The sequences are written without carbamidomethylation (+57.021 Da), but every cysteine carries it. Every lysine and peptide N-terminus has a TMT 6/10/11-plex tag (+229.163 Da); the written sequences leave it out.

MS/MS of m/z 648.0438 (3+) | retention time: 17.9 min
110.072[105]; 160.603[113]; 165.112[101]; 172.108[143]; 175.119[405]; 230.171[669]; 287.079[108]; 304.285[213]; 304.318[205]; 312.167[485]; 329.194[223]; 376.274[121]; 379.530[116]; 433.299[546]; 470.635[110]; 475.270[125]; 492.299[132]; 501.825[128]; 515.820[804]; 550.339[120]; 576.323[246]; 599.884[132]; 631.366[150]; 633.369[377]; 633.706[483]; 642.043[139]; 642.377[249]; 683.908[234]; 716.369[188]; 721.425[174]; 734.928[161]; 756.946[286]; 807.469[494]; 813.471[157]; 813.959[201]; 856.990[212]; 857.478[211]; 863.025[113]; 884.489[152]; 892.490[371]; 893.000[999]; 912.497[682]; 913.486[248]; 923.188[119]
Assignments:
175.119,y1 +R
329.194,y3 +PG
716.369,y7
912.497,y9 +PV
683.908,y11^2 +PK
813.471,y14^2 +GTT
475.270,b3 +SGT
576.323,b4 +T
515.820,b6^2 +PK
721.425,b10^2
756.946,b11^2 +A
807.469,b12^2 +T
312.167,y3-NH3
642.043,precursor-H2O^3
642.377,precursor-NH3^3
230.171,cleaved tag
Best candidate: SGTTPKPVTNATPGR (secure, 99%)
Explained intensity: 47% | Cleavages seen: 9 of 14 | Protein match: Cell division cycle 5-like protein (Cdc5l, O08837) | Species: Rattus norvegicus | Neutral mass: 1941.110 Da | Order not shown by the fragments: G2-T3, P5-K6, P7-V8, T9-N10, P13-G14

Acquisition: Organism: Rattus norvegicus. Experimental condition: material: adenohypophysis; multiplexed conditions: negative control and GnRH (gonadorelin) treated. Peptides were produced with trypsin as the protease. Instrument used: Q Exactive HF. Fragmentation used: HCD.